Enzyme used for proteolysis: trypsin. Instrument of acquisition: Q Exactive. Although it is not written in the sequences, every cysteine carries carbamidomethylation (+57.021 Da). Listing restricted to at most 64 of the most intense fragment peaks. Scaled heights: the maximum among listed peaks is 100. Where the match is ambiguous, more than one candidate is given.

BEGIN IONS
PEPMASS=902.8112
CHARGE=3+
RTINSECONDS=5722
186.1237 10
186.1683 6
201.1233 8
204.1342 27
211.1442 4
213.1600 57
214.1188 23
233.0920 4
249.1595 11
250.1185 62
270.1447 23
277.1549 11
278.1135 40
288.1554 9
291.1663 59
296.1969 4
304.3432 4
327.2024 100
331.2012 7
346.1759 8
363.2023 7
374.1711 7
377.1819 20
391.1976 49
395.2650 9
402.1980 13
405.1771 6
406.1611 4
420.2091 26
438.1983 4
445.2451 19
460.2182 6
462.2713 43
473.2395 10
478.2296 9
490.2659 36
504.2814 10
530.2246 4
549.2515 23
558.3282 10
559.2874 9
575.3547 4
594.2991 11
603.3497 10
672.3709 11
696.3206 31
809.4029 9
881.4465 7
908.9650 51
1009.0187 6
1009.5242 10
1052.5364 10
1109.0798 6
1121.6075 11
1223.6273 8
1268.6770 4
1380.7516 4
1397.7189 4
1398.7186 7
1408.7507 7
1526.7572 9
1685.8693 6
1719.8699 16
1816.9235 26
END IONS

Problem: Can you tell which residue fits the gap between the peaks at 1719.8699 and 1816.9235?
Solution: The gap comes to 97.0536. The residue that fits is proline (P), residue mass 97.0528.

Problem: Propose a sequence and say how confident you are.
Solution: IVNYLSSLPPNERPFGLIFEESGK - confident

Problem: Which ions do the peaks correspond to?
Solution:
327.2024  b(3)
250.1185  int NY-CO
291.1663  y(3)
213.1600  b(2)
908.9650  y(16)++
391.1976  int NYL
462.2713  a(4)
278.1135  int NY
490.2659  b(4)
696.3206  y(6)
204.1342  y(2)
420.2091  y(4)
1816.9235  y(16)
270.1447  int LSS-H2O
214.1188  int VN
549.2515  y(5)
377.1819  int VNY
1719.8699  y(15)
402.1980  y(4)-H2O
672.3709  b(6)-H2O
594.2991  int PPNER
277.1549  int YL
249.1595  int YL-CO
1009.5242  y(18)++ 13C
473.2395  b(4)-NH3
186.1237  y(2)-H2O
1052.5364  y(19)++
603.3497  b(5)
809.4029  y(7)
288.1554  int LSS
478.2296  int NYLS
201.1233  int LS
1223.6273  y(11)
1009.0187  y(18)++
1109.0798  y(20)++
438.1983  int PPNE
406.1611  int FEE
575.3547  a(5)
211.1442  int LP

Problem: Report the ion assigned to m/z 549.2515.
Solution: That peak, m/z 549.2515, is y(5): the last 5 residues (EESGK), charge 1+.

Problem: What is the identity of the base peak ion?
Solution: The peak at m/z 327.2024 belongs to b(3), i.e. the first 3 residues (IVN), charge 1+.

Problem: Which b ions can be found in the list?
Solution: b2, b3, b4 and b5.